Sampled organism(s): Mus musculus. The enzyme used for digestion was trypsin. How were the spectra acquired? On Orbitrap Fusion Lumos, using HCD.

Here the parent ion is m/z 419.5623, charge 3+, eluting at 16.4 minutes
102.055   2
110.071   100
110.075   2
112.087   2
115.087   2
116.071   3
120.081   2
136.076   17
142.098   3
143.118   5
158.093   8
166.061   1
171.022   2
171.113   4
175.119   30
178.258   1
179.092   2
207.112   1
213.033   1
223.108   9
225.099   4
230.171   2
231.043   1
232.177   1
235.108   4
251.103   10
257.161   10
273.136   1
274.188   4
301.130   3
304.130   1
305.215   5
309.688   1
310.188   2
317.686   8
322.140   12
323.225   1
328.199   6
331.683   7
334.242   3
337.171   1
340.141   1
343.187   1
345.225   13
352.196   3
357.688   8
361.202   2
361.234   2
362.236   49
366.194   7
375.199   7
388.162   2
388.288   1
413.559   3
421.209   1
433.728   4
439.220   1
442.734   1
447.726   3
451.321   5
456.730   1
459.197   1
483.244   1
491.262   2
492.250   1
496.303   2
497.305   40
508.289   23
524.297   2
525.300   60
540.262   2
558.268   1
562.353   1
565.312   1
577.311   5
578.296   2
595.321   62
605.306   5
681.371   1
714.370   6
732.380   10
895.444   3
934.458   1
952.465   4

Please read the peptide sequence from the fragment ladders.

In neutral form, the 3+ precursor at m/z 419.5623 has a mass of 1255.665 Da.

Beginning at water plus a proton (19.018), read the y ions from the C-terminus:
y1 175.119: +156.101 = R
y2 274.188: +99.069 = V
y3 345.225: +71.037 = A
y4 508.289: +163.064 = Y
y5 595.321: +87.032 = S
y6 732.380: +137.059 = H
y7 895.444: +163.064 = Y
Spacing between the final y ion and MH+: 361.23 = G with the terminal +304.21

Here is the b series, read from the N-terminus and starting from a proton (1.007):
b1 362.236: +361.229 = G with the terminal +304.21
b2 525.300: +163.064 = Y

The matched peptide reads (tmtpro)-GYHSYAVR and has a calculated mass of 1255.663 Da.

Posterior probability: 0.99
Annotation:
imm(H) 110.07
imm(R-NH3) 112.09
imm(Y) 136.08
internal AV-CO 143.12
y1-NH3 158.09
internal AV 171.11
y1 175.12
internal YA-CO 207.11
internal SY-CO 223.11
internal HS 225.10
internal YA 235.11
internal SY 251.10
y2-NH3 257.16
internal YH-CO 273.14
y2 274.19
internal YH 301.13
internal SYA-H2O 304.13
tag ion 305.22
internal SYA 322.14
y3-NH3 328.20
b3++ 331.68
a1 334.24
y3 345.23
y6-H2O++ 357.69
b1 362.24
b4-H2O++ 366.19
b4++ 375.20
internal YHS 388.16
precursor-H2O+++ 413.56
internal SYAV 421.21
y7-H2O++ 439.22
b5-H2O++ 447.73
b5++ 456.73
internal HSYA 459.20
b6-H2O++ 483.24
y4-NH3 491.26
b6++ 492.25
a2 497.31
y4 508.29
b2 525.30
y5-H2O 577.31
y5-NH3 578.30
y5 595.32
y6-H2O 714.37
y6 732.38
y7 895.44